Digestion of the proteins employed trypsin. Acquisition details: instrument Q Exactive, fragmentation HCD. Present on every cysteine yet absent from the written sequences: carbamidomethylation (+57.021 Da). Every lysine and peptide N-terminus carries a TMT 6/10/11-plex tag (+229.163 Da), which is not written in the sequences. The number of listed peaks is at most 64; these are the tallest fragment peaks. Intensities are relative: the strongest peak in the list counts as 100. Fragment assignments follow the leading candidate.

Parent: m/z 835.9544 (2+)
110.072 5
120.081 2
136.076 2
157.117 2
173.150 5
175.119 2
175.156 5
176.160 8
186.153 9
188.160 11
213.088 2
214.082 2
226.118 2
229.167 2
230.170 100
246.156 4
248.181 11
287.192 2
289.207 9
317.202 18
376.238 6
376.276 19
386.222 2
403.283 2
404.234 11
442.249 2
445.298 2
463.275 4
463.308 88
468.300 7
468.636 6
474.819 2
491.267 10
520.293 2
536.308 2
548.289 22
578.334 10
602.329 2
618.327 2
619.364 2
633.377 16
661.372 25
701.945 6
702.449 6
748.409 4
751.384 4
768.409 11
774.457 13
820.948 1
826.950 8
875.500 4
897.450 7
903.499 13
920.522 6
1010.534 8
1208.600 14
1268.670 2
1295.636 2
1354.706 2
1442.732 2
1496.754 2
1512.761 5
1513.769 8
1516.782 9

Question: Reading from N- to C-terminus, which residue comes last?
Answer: K (lysine).

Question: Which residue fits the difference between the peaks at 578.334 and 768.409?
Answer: Gap 190.075: tryptophan (W) with oxidation to kynurenine, residue mass 190.074.

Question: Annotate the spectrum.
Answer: {"376.276": "y1", "463.308": "y2", "578.334": "y3", "768.409": "y4", "897.450": "y5", "1010.534": "y6", "1354.706": "y10", "317.202": "b1", "404.234": "b2", "491.267": "b3", "548.289": "b4", "661.372": "b5", "774.457": "b6", "903.499": "b7", "1208.600": "b9", "1295.636": "b10", "445.298": "y2-18", "751.384": "y4-17", "386.222": "b2-18", "289.207": "a1", "376.238": "a2", "463.275": "a3", "520.293": "a4", "633.377": "a5", "875.500": "a7", "826.950": "precursor-18^2", "230.170": "tag ion"}

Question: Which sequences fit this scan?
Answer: SSSGLLEW[Trp->Kynurenin]DSK (confidence 0.90)

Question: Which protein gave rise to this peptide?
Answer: Heterogeneous nuclear ribonucleoprotein L (Hnrnpl, Q8R081), residues 539 to 549.